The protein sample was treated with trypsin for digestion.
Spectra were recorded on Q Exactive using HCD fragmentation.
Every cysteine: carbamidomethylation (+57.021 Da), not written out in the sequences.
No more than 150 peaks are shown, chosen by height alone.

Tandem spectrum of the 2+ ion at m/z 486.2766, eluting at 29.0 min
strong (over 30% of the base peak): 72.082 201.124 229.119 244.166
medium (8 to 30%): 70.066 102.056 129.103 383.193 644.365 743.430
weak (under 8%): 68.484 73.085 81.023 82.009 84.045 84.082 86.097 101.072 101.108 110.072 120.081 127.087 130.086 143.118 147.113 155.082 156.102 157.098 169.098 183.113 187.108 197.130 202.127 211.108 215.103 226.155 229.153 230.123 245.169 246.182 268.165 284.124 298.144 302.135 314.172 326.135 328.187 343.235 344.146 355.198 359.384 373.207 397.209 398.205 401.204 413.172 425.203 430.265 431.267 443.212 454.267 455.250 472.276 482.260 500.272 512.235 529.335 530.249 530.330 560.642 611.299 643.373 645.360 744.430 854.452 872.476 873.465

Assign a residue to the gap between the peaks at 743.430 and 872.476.
The gap is 129.046, which matches glutamate (E), residue mass 129.043.

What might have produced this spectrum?
* VEVDVSVPK (confidence 0.99)

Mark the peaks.
  70.07 imm. P
  72.08 imm. V
  73.09 imm. V isotope
  84.05 imm. E-H2O
  84.08 imm. K-NH3
  101.11 imm. K
  102.06 imm. E
  129.10 y1-H2O
  130.09 y1-NH3
  147.11 y1
  169.10 internal VS-H2O
  187.11 internal VS
  197.13 internal VP
  201.12 a2
  202.13 a2 isotope
  211.11 b2-H2O
  215.10 internal VD
  226.16 y2-H2O
  229.12 b2
  230.12 b2 isotope
  244.17 y2
  245.17 y2 isotope
  284.12 internal DVS-H2O
  302.14 internal DVS
  314.17 y6-NH3^2+
  326.14 internal EVD-H2O
  328.19 b3
  343.24 y3
  344.15 internal EVD
  401.20 internal VDVS
  425.20 b4-H2O
  430.27 y4
  431.27 y4 isotope
  443.21 b4
  529.34 y5
  611.30 b6-H2O
  644.37 y6
  743.43 y7
  744.43 y7 isotope
  872.48 y8

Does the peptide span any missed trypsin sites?
No missed cleavages.

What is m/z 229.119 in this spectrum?
You are looking at b2 at m/z 229.119, which corresponds to the first 2 residues (VE), charge 1+.

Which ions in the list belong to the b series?
b2, b3 and b4.